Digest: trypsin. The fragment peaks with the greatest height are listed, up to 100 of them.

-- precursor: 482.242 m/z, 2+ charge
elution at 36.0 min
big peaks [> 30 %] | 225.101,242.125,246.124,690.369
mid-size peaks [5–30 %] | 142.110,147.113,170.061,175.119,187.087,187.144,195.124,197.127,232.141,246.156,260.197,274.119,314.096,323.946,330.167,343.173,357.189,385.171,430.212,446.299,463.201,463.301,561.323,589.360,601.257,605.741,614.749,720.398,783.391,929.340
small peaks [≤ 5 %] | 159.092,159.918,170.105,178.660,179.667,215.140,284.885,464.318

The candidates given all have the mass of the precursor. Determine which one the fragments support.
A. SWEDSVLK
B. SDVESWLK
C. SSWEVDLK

The answer is SWEDSVLK, option A. Totals of matched b and y ions: 6 for A, 2 for B and 2 for C.

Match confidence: 0.98
What each peak is: y1+ at 147.113, imm W at 159.092, y4-NH3++ at 215.140, a2+ at 246.124, y2+ at 260.197, b2+ at 274.119, y7-NH3++ at 430.212, y4+ at 446.299, y5+ at 561.323, y6+ at 690.369